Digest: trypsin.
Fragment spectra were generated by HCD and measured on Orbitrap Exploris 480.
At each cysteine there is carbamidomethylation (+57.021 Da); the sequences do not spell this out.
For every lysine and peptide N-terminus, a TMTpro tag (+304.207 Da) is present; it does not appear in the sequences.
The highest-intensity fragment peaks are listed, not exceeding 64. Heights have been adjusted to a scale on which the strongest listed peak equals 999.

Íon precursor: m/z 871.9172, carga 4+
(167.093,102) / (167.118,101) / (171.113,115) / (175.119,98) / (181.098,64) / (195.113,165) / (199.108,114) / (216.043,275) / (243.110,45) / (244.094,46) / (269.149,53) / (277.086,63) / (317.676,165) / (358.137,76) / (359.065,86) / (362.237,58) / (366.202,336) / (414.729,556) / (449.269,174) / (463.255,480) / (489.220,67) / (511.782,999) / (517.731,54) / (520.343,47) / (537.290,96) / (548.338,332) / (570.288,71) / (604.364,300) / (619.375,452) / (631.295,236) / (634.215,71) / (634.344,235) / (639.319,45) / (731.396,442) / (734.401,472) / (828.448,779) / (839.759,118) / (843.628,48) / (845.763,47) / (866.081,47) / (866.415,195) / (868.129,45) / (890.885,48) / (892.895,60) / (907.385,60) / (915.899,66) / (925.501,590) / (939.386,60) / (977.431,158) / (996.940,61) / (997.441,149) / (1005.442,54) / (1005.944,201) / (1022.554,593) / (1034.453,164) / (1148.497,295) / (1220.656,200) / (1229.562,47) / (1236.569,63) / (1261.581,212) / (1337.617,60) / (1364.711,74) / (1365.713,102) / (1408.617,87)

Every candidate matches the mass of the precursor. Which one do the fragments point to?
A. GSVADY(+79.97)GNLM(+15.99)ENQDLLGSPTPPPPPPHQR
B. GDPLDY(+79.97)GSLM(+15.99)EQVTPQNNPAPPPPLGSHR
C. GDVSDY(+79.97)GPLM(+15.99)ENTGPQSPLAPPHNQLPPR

Option A, GSVADY(+79.97)GNLM(+15.99)ENQDLLGSPTPPPPPPHQR. The b and y ions that match come to 25 for A, 2 for B and 2 for C.

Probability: 0.99
Peaks accounted for: y9++ 511.782, y7 828.448, y9 1022.554, y8 925.501, y7++ 414.729, y8++ 463.255, b5 734.401, b4 619.375, y6 731.396, y6++ 366.202, b3 548.338, b8 1148.497, Y(ph) immonium 216.043, y5 634.344, b9 1261.581, y11 1220.656, b2 449.269, y5++ 317.676, PP internal 195.113, b7 1034.453, b6 977.431, VA internal 171.113, PT internal 199.108, y13 isotope 1365.713, PP-CO internal 167.118, y1 175.119, y4 537.290, b10 1408.617, DY(+79.97) internal 359.065, NQD internal 358.137, y13 1364.711, PT-H2O internal 181.098, M(+15.99)E internal 277.086, b1 362.237, y4++ 269.149, a3 520.343, EN internal 244.094, NQ internal 243.110